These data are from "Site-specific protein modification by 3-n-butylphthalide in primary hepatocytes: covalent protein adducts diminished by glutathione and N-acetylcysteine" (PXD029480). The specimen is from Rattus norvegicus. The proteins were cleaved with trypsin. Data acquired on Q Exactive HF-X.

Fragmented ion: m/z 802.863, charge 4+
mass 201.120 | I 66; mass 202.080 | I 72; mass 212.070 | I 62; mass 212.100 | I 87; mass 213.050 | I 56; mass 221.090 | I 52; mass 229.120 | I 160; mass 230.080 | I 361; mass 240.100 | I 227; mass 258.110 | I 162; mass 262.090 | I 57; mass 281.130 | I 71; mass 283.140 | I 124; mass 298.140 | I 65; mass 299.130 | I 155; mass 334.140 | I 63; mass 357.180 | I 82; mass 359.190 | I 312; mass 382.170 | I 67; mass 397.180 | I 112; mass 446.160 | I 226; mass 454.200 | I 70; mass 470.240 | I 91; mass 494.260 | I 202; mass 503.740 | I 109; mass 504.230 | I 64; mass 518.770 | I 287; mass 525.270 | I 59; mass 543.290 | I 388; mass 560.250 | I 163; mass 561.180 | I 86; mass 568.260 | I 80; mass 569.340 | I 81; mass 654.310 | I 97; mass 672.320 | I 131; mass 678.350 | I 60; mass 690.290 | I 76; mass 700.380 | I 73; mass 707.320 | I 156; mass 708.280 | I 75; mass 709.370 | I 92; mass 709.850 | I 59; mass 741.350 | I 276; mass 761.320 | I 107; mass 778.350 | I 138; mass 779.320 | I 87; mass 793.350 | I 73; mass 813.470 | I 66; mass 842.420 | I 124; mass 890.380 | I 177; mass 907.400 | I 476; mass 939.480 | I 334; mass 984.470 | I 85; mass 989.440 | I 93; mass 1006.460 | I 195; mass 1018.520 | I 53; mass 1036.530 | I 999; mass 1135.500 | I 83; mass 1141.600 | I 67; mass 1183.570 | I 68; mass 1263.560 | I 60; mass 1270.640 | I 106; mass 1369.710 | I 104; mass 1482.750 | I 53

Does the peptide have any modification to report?
Yes, record oxidation on M19.

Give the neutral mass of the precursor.
3207.423 Da, where the mass equals 4 times (m/z − 1.00728).

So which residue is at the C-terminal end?
Residue: lysine (K).

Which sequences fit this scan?
NPANYFAEVEQMAFDPSNM(+15.99)PPGIEPSPDK, near certain, 98%

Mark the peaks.
202.08 SN internal; 212.10 b2+; 229.12 EV internal; 240.10 EQ-H2O internal; 258.11 EQ internal; 283.14 b3+; 334.14 AFD internal; 359.19 y3+; 397.18 b4+; 470.24 y9++; 494.26 PPGIE internal; 518.77 y10++; 525.27 y5-H2O+; 560.25 b5+; 654.31 y6-H2O+; 672.32 y6+; 690.29 b6-NH3+; 707.32 b6+; 741.35 y14++; 761.32 b7-NH3+; 778.35 b7+; 842.42 y8+; 890.38 b8-NH3+; 907.40 b8+; 939.48 y9+; 989.44 b9-NH3+; 1006.46 b9+; 1018.52 y10-H2O+; 1036.53 y10+; 1135.50 b10+; 1183.57 y11+; 1263.56 b11+

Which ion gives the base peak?
The ion y10+ gives the peak at m/z 1036.530; it corresponds to the last 10 residues (PPGIEPSPDK), charge 1+.

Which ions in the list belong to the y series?
y3, y6, y8, y9, y10, y11 and y14.

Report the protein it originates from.
Catalase (Cat, P04762), residues 321 to 349.

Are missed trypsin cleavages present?
It has none.